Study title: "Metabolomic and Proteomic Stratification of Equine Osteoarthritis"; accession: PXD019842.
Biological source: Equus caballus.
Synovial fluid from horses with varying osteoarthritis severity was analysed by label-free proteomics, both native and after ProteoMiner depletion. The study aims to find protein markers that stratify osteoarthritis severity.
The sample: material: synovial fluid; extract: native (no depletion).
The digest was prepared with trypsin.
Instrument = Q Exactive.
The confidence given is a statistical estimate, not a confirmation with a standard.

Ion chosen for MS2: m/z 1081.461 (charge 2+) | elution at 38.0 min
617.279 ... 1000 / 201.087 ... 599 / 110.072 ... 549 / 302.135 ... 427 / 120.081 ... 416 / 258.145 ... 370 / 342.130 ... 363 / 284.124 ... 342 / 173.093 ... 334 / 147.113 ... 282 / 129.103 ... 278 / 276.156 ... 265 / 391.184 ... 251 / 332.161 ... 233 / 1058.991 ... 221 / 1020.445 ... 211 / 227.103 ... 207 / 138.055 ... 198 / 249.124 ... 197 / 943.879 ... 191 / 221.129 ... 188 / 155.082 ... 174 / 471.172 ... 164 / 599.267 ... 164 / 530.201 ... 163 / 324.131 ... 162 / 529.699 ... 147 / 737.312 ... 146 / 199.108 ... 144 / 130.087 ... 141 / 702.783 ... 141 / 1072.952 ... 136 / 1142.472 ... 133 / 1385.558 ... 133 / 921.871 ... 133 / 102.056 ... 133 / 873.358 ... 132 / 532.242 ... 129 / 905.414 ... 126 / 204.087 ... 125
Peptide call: AETFTFHADIC(+57.02)TLPEDEK with a calcium ion in place of two protons (+37.947 Da) (unlocalised) (confidence 40%)
Precursor neutral mass: 2160.907 Da
Peak annotations: [(102.056, "imm. E"), (110.072, "imm. H"), (120.081, "imm. F"), (129.103, "y1-H2O"), (130.087, "y1-NH3"), (147.113, "y1"), (173.093, "a2"), (199.108, "internal PE-CO"), (201.087, "b2"), (221.129, "internal TF-CO"), (227.103, "internal PE"), (249.124, "internal TF"), (258.145, "y2-H2O"), (276.156, "y2"), (284.124, "b3-H2O"), (302.135, "b3"), (342.130, "internal PED"), (391.184, "y3"), (471.172, "internal PEDE"), (529.699, "b9++"), (530.201, "b9++ isotope"), (532.242, "b5-H2O"), (599.267, "y5-H2O"), (617.279, "y5"), (905.414, "b8"), (943.879, "b16++"), (1072.952, "p-NH3++")]